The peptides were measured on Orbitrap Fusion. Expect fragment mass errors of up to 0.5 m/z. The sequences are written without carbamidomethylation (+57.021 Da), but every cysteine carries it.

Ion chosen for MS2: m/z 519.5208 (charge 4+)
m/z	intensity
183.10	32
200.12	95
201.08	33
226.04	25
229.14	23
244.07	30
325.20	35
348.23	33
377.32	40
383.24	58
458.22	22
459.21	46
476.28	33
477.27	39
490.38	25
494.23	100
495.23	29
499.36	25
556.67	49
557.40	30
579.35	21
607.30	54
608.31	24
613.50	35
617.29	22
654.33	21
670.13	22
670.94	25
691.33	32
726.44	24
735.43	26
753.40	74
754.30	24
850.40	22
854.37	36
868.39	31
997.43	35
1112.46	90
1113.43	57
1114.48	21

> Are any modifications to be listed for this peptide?
Yes. Reportable: a heavy SILAC label on K1, a heavy SILAC label on R14 and a heavy SILAC label on K18.

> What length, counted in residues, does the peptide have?
It has 18 residues.

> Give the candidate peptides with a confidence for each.
- K(+8)AGTQIENIDEDFR(+10)DGLK(+8): high, 99%

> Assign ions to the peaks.
325.20 (y3+) | 377.32 (y6++) | 490.38 (y12+++ or y8-H2O++) | 494.23 (b5+) | 495.23 (b5+ M+1) | 499.36 (y8++) | 556.67 (y9++) | 579.35 (a6+) | 607.30 (b6+) | 608.31 (b6+ M+1) | 613.50 (y10++) | 670.13 (y11++) | 726.44 (b13-H2O++ or y12-NH3++) | 753.40 (y6+) | 754.30 (y6+ M+1) | 850.40 (b8+) | 868.39 (y7+) | 997.43 (y8+) | 1112.46 (y9+) | 1113.43 (y9+ M+1)

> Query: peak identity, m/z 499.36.
It is y8++ at m/z 499.36: the last 8 residues (EDFRDGLK), charge 2+.

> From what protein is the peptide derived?
Alpha-actinin-4 (ACTN4, O43707), residues 66 to 83.

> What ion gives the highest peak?
The annotation at m/z 494.23 is b5+, which stands for the first 5 residues (KAGTQ), charge 1+.

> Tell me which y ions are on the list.
y3, y6, y7, y8, y9, y10 and y11.